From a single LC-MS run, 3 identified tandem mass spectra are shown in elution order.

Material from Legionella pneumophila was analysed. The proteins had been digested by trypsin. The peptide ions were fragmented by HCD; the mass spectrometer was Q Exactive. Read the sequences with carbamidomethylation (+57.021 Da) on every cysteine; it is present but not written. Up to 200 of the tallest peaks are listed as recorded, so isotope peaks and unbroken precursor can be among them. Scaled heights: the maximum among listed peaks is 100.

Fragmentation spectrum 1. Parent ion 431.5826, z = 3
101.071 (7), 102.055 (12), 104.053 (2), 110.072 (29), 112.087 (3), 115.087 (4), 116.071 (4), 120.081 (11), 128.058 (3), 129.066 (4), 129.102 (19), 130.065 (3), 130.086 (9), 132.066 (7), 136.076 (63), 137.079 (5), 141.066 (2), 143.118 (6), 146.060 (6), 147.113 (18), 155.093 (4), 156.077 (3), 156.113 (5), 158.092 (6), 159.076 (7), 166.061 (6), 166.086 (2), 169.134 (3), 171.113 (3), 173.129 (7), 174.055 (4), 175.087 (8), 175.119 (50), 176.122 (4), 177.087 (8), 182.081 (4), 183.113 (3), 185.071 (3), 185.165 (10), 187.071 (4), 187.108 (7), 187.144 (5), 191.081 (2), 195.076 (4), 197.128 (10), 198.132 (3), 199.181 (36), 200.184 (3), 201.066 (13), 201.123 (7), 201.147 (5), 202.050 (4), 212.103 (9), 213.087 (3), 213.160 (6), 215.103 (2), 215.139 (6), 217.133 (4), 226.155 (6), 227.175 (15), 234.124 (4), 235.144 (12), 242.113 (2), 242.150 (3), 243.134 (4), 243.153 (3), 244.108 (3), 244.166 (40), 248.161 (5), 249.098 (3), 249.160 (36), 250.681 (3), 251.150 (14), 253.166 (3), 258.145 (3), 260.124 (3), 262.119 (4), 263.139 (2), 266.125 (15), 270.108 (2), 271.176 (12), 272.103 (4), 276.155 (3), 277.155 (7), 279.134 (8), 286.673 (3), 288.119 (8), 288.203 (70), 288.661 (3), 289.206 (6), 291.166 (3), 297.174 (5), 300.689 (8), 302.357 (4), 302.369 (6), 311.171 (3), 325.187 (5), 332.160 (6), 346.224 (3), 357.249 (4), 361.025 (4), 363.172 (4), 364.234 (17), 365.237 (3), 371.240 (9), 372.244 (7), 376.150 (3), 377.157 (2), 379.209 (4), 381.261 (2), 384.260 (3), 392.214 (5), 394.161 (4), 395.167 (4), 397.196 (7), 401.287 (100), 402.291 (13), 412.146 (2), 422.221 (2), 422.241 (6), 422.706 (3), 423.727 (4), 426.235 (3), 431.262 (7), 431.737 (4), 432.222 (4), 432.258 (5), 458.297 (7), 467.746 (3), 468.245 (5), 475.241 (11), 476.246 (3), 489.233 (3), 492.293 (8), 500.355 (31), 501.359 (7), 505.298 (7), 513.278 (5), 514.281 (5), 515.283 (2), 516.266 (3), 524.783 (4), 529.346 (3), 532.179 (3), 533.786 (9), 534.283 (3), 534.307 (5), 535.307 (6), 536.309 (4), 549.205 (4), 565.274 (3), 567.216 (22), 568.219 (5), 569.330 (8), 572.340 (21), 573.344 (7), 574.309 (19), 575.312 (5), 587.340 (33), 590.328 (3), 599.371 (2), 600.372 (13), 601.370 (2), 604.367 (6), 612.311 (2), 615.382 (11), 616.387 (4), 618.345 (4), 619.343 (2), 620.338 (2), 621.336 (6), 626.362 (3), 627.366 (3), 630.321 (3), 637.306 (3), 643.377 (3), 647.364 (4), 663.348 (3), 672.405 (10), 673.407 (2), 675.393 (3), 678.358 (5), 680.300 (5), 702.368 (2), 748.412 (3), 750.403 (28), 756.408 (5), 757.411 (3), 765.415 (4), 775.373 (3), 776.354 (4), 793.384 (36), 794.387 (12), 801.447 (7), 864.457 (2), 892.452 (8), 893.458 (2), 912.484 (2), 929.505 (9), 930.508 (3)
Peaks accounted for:
m/z 401.287: y3
m/z 288.203: y2
m/z 175.119: y1
m/z 199.181: a2
m/z 793.384: b7
m/z 500.355: y4
m/z 110.072: imm(H)
m/z 364.234: b3
m/z 227.175: b2
m/z 402.291: y3 iso1
m/z 794.387: b7 iso1
m/z 102.055: imm(E)
m/z 271.176: y2-NH3
m/z 615.382: y5
m/z 672.405: y6
m/z 533.786: y9 2+
m/z 929.505: y8
m/z 492.293: b4
m/z 892.452: b8
m/z 397.196: b7 2+
m/z 101.071: imm(Q)
m/z 501.359: y4 iso1
m/z 801.447: y7
m/z 621.336: b5
m/z 289.206: y2 iso1
m/z 158.092: y1-NH3
m/z 678.358: b6
m/z 201.147: y3 2+
m/z 379.209: int. IHQ
m/z 395.167: int. HQE
m/z 616.387: y5 iso1
m/z 176.122: y1 iso1
m/z 776.354: b7-NH3
m/z 524.783: y9-H2O 2+
m/z 775.373: b7-H2O
m/z 930.508: y8 iso1
m/z 384.260: y3-NH3
m/z 346.224: b3-H2O
m/z 112.087: imm(R-NH3)
m/z 200.184: a2 iso1
m/z 250.681: y4 2+
m/z 590.328: y10 2+
m/z 534.283: y9 2+ iso1
m/z 311.171: b5 2+
m/z 365.237: b3 iso1
m/z 673.407: y6 iso1
m/z 377.157: int. HQE-H2O
m/z 912.484: y8-NH3
m/z 864.457: a8
m/z 893.458: b8 iso1
Peptide call: LIHQEGDVIIR (confidence 0.99)
Formula: C57H97N17O17 | Precursor error: +0.9 ppm | Intensity explained: 39% | Termini: one end was not made by the enzyme

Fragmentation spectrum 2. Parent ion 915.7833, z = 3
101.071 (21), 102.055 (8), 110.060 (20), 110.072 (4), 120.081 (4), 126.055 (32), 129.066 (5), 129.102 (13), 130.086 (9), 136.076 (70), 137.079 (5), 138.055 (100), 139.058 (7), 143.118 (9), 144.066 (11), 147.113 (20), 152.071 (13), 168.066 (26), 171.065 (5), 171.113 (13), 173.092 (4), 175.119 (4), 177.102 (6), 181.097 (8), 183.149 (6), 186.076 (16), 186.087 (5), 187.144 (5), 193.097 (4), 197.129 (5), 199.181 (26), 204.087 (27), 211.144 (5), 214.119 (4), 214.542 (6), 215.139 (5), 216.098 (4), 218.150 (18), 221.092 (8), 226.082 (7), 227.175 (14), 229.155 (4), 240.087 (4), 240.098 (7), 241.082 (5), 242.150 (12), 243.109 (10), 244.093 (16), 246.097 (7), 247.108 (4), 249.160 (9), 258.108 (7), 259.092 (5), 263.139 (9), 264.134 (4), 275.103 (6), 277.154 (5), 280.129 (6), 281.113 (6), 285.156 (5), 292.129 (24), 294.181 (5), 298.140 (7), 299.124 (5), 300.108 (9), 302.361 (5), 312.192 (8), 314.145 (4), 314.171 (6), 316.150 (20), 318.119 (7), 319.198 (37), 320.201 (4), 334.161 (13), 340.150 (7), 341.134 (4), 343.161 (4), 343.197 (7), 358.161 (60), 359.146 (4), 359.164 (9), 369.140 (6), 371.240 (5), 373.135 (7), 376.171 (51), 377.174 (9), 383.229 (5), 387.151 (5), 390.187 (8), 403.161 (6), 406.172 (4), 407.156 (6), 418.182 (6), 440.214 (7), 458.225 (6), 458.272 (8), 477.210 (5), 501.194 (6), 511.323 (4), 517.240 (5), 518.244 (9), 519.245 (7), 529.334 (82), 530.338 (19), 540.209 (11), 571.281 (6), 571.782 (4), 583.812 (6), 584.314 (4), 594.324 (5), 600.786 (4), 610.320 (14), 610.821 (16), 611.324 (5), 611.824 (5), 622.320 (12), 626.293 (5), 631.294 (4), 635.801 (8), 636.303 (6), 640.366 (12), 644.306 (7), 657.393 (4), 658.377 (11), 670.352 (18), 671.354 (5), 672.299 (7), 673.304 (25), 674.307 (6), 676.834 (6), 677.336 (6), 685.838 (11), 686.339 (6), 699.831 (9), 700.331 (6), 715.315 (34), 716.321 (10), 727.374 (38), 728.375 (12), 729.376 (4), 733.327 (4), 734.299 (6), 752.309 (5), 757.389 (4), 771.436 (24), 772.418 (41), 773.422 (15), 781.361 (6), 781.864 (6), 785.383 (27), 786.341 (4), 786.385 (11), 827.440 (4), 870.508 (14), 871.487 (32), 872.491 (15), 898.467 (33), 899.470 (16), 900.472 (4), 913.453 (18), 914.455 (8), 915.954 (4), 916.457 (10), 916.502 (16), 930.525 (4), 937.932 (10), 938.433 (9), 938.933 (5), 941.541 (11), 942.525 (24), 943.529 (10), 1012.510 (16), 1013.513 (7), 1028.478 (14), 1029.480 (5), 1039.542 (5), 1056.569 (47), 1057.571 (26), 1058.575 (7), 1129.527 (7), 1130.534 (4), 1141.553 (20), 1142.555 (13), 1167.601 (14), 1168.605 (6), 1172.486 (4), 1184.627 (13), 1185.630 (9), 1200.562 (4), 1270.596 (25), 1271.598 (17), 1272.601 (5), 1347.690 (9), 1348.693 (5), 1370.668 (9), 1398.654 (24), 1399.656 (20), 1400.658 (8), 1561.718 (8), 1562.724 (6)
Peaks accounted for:
m/z 529.334: y5
m/z 136.076: imm(Y)
m/z 1056.569: y10
m/z 772.418: y7
m/z 319.198: y3
m/z 898.467: b7
m/z 871.487: y8
m/z 785.383: b6
m/z 199.181: a2
m/z 1057.571: y10 iso1
m/z 1270.596: b10
m/z 292.129: int. QY
m/z 1398.654: b11
m/z 942.525: y9
m/z 101.071: imm(Q)
m/z 1399.656: b11 iso1
m/z 1141.553: b9
m/z 147.113: y1
m/z 530.338: y5 iso1
m/z 218.150: y2
m/z 1271.598: b10 iso1
m/z 244.093: int. NE
m/z 899.470: b7 iso1
m/z 1012.510: b8
m/z 773.422: y7 iso1
m/z 872.491: y8 iso1
m/z 227.175: b2
m/z 1167.601: y11-NH3
m/z 1184.627: y11
m/z 1142.555: b9 iso1
m/z 129.102: y1-H2O
m/z 171.113: int. AV
m/z 640.366: y6-H2O
m/z 622.320: b5
m/z 786.385: b6 iso1
m/z 658.377: y6
m/z 937.932: b15 2+
m/z 943.529: y9 iso1
m/z 243.109: int. QN
m/z 1185.630: y11 iso1
m/z 699.831: b11 2+
m/z 938.433: b15 2+ iso1
m/z 249.160: int. YI-CO
m/z 143.118: int. AV-CO
m/z 1370.668: a11
m/z 130.086: y1-NH3
m/z 1347.690: y12
m/z 102.055: imm(E)
m/z 1400.658: b11 iso2
m/z 635.801: b10 2+
m/z 312.192: int. PIT
m/z 1561.718: b12
m/z 373.135: int. NEE
m/z 1013.513: b8 iso1
m/z 440.214: int. VNQ[Deamidated]P
m/z 258.108: int. EQ
m/z 226.082: int. NE-H2O
m/z 1058.575: y10 iso2
m/z 240.098: int. EQ-H2O
m/z 183.149: int. PI-CO
m/z 636.303: b10 2+ iso1
m/z 700.331: b11 2+ iso1
m/z 571.281: b9 2+
m/z 781.361: b12 2+
m/z 1168.605: y11-NH3 iso1
m/z 369.140: int. EEQ-H2O
m/z 781.864: b12 2+ iso1
m/z 583.812: y11-H2O 2+
m/z 1562.724: b12 iso1
m/z 501.194: int. NEEQ
m/z 1348.693: y12 iso1
m/z 1039.542: y10-NH3
m/z 241.082: int. EE-H2O
m/z 594.324: a5
m/z 137.079: imm(Y) iso1
m/z 215.139: int. IT
m/z 285.156: int. NAV
m/z 187.144: int. IT-CO
m/z 186.087: int. NA
m/z 938.933: b15 2+ iso2
m/z 387.151: int. EEQ
m/z 477.210: int. YQNA
m/z 1272.601: b10 iso2
m/z 383.229: int. PITA
m/z 277.154: int. YI
m/z 294.181: int. PIT-H2O
m/z 211.144: int. PI
m/z 197.129: int. IT-H2O
m/z 259.092: int. EE
m/z 406.172: int. YQN
m/z 320.201: y3 iso1
m/z 584.314: y11-H2O 2+ iso1
m/z 214.119: int. VN
m/z 511.323: y5-H2O
m/z 173.092: int. TA
m/z 900.472: b7 iso2
m/z 216.098: int. NE-CO
m/z 757.389: a6
m/z 110.072: imm(H)
m/z 343.161: int. VNQ[Deamidated]
m/z 314.145: int. QNA
m/z 571.782: b9 2+ iso1
m/z 264.134: int. QY-CO
Peptide call: LLEEHYINEEQYQNAVNQ[Deamidated]PITAK (confidence 0.95)
Formula: C121H185N31O42 | Precursor error: -0.5 ppm | Intensity explained: 54%

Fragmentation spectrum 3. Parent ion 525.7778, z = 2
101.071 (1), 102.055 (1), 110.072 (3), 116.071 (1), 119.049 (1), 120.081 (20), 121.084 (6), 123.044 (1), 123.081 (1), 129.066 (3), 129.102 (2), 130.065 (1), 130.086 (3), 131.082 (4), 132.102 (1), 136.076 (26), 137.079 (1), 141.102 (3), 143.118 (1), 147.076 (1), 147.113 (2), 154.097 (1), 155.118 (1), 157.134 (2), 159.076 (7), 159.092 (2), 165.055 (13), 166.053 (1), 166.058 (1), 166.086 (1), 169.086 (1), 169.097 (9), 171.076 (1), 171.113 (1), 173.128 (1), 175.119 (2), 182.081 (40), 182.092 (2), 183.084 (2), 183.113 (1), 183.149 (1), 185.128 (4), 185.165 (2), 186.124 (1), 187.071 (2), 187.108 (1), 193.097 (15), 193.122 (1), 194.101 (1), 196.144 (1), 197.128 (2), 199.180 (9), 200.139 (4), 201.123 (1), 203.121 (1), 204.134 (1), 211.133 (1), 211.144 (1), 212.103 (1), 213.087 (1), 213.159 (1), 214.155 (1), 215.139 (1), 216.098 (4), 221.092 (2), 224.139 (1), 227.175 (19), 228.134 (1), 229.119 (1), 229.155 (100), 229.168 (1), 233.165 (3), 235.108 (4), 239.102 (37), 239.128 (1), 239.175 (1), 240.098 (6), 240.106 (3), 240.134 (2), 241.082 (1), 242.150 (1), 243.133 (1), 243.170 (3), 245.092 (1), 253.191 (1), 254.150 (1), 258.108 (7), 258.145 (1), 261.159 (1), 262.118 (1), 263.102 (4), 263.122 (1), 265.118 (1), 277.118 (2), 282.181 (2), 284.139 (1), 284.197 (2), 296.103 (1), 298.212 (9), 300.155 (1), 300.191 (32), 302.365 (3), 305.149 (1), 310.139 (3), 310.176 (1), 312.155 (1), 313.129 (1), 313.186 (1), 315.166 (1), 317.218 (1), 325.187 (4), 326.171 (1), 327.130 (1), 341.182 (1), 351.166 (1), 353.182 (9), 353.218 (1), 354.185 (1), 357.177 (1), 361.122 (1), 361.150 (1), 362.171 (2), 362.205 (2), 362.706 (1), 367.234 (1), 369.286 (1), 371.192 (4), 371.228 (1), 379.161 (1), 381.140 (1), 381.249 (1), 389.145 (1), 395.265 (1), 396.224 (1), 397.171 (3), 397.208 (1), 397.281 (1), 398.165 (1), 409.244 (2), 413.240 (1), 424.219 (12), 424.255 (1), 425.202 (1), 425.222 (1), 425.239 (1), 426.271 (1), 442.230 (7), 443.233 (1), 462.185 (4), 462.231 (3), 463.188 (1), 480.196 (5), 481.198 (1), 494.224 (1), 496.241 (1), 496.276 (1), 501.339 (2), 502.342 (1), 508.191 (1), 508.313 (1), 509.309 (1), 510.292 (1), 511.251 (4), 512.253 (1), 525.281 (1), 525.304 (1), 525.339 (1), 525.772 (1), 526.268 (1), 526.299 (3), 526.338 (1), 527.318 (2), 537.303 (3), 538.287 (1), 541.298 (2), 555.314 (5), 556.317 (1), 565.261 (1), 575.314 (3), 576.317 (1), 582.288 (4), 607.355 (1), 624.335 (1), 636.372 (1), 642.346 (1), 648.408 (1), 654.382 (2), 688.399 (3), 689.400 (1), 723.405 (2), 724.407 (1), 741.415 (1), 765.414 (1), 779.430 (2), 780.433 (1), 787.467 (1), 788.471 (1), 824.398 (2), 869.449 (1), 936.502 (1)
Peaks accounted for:
m/z 182.081: y1
m/z 239.102: y2
m/z 300.191: int. LVS
m/z 136.076: imm(Y)
m/z 424.219: b4-H2O
m/z 353.182: b3-H2O
m/z 298.212: int. IAL
m/z 258.108: b2
m/z 442.230: b4
m/z 240.098: b2-H2O
m/z 555.314: b5
m/z 216.098: int. SAG
m/z 371.192: b3
m/z 310.139: y3
m/z 537.303: b5-H2O
m/z 397.171: y4
m/z 183.084: y1 iso1
m/z 654.382: b6
m/z 723.405: b7-H2O
m/z 240.134: int. VSA-H2O
m/z 282.181: int. LVS-H2O
m/z 221.092: y2-H2O
m/z 527.318: a5
m/z 284.197: int. ALV
m/z 313.186: int. QIA
m/z 425.222: b4-H2O iso1
m/z 137.079: imm(Y) iso1
m/z 379.161: y4-H2O
m/z 397.281: int. IALV
m/z 354.185: b3-H2O iso1
m/z 741.415: b7
m/z 496.241: y5
m/z 102.055: a1
m/z 101.071: imm(Q)
m/z 315.166: int. VSAG
m/z 371.228: int. ALVS
m/z 538.287: b5-NH3
m/z 556.317: b5 iso1
m/z 426.271: int. QIAL
m/z 443.233: b4 iso1
m/z 241.082: b2-NH3
m/z 258.145: int. VSA
m/z 636.372: b6-H2O
m/z 724.407: b7-H2O iso1
m/z 425.202: b4-NH3
Peptide call: EQIALVSAGY (confidence 0.99)
Formula: C47H75N11O16 | Precursor error: +1.6 ppm | Intensity explained: 38% | Termini: one end was not made by the enzyme